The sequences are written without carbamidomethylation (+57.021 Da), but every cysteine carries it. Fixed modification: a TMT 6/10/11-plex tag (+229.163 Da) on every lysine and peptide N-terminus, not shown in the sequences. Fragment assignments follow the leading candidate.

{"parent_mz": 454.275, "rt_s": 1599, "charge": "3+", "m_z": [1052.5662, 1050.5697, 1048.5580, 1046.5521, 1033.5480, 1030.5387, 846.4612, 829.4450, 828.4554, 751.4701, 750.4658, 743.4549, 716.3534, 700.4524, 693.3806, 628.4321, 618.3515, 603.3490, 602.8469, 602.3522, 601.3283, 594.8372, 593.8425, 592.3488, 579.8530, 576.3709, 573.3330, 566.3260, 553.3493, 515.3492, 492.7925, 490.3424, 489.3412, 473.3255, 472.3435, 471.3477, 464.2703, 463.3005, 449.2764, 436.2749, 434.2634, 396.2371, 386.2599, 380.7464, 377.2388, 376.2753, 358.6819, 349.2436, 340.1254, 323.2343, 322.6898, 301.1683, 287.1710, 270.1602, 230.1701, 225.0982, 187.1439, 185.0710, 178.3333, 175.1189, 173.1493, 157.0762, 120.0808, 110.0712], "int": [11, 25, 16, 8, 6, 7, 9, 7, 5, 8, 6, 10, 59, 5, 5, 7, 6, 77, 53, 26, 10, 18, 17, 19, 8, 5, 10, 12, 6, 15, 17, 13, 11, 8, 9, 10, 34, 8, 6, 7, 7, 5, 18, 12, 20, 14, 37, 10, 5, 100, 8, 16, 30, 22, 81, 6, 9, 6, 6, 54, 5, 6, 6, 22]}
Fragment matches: {"y1 +R": 175.1189, "y3²⁺ +LK": 323.2343, "y4²⁺ +D": 380.7464, "y5²⁺ +H": 449.2764, "y6²⁺ +S": 492.7925, "b1 +F": 377.2388, "b2 +S": 464.2703, "b3 +H": 601.3283, "b3²⁺": 301.1683, "b4 +D": 716.3534, "b4²⁺": 358.6819, "b5 +L": 829.4450, "y2-NH3": 515.3492, "y3-NH3": 628.4321, "y4-NH3": 743.4549, "a1": 349.2436, "a2": 436.2749, "a3": 573.3330, "int(SH)": 225.0982, "int(SHD)": 340.1254, "int(LK)": 471.3477, "Imm-H": 110.0712, "Imm-F": 120.0808, "whole tag": 230.1701}
Leading candidate: FSHDLKR
How sure: 99%
Modified residues: only the fixed ones | Monoisotopic mass: 1359.8029 Da | Intensity explained: 51% | Source protein: DNA replication licensing factor MCM2 (MCM2, P49736) | Species: Homo sapiens | Measured neutral mass: 1359.803 Da | Order not fixed by the main ion series: none

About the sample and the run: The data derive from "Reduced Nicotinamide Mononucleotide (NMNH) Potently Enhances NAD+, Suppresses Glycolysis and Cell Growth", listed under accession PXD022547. Biological source: Homo sapiens. Experimental condition: material: cultured cells. Cleaved with trypsin. Precursors were fragmented using HCD; instrument: Orbitrap Fusion Lumos.